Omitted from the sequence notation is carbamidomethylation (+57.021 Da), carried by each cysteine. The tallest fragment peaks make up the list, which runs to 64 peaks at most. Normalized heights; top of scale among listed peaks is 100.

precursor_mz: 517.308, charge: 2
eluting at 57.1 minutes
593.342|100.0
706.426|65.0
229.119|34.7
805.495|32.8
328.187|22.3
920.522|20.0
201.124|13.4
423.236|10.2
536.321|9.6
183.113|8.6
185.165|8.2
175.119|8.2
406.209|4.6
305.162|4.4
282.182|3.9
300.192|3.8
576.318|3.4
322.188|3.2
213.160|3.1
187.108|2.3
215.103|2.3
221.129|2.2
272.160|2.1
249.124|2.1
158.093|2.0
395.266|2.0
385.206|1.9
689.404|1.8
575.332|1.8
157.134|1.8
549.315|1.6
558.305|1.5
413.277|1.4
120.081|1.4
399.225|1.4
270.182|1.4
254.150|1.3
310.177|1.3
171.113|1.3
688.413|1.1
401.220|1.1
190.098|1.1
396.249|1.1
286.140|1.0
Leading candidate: LDVLGLTFR (confidence 70%); else IDVIGLTFR (confidence 30%)
Mass alone cannot separate the I and L versions.
Measured neutral mass: 1032.601 Da
Peaks accounted for, taking the likeliest candidate:
- 120.081: Imm-F
- 158.093: y1-NH3
- 171.113: LG internal
- 175.119: y1
- 185.165: VL-CO internal
- 187.108: DV-CO internal
- 201.124: a2
- 213.160: VL internal
- 215.103: DV internal
- 221.129: TF-CO internal
- 229.119: b2
- 249.124: TF internal
- 254.150: GLT-H2O internal
- 270.182: VLG internal
- 272.160: GLT internal
- 300.192: a3
- 305.162: y2-NH3
- 310.177: b3-H2O
- 322.188: y2
- 328.187: b3
- 385.206: DVLG internal
- 406.209: y3-NH3
- 423.236: y3
- 536.321: y4
- 575.332: y5-H2O
- 576.318: y5-NH3
- 593.342: y5
- 688.413: y6-H2O
- 689.404: y6-NH3
- 706.426: y6
- 805.495: y7
- 920.522: y8

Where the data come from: The origin of the sample is Homo sapiens. Fragmentation mode: HCD.